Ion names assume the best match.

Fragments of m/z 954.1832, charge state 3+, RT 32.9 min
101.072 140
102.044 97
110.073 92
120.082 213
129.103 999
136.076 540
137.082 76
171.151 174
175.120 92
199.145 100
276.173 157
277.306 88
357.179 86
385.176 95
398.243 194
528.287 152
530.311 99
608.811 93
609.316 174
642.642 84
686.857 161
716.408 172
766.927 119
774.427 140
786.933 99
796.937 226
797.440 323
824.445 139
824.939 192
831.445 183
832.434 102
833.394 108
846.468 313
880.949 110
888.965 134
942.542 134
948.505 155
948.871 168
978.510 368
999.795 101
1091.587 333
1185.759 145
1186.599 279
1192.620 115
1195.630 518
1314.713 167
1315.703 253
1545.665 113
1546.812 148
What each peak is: 136.08 immonium Y, 978.51 y10, 1091.59 y11, 1186.60 b10, 120.08 immonium F, 831.45 y9, 171.15 a2, 716.41 y8, 1314.71 b11, 948.51 precursor-NH3+++, 1546.81 y16, 1192.62 b22-H2O++, 199.15 b2, 530.31 y6, 175.12 y1, 357.18 internal PSAT, 137.08 immonium Y iso1
Top candidate: VVEEPREALYKPSATVLFDSVAAGVGR (90%)
Mods: none
Theoretical neutral mass: 2859.5131 Da
Mass error: +5.1 ppm
Cleavages seen: 9 of 26
Observed mass: 2859.528 Da
Order not fixed by the main ion series: E3-Y10, P12-V16, S20-V21, A22-G26

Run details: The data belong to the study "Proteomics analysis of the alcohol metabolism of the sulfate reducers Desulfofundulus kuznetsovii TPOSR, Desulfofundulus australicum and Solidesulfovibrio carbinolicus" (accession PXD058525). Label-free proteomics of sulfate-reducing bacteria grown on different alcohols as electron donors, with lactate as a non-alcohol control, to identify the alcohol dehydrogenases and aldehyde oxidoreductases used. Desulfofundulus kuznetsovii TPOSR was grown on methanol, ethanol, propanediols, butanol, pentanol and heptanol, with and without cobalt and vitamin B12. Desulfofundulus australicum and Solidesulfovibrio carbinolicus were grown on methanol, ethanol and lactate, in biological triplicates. Digestion: trypsin. The instrument was Orbitrap Exploris 480, and the fragmentation method was HCD.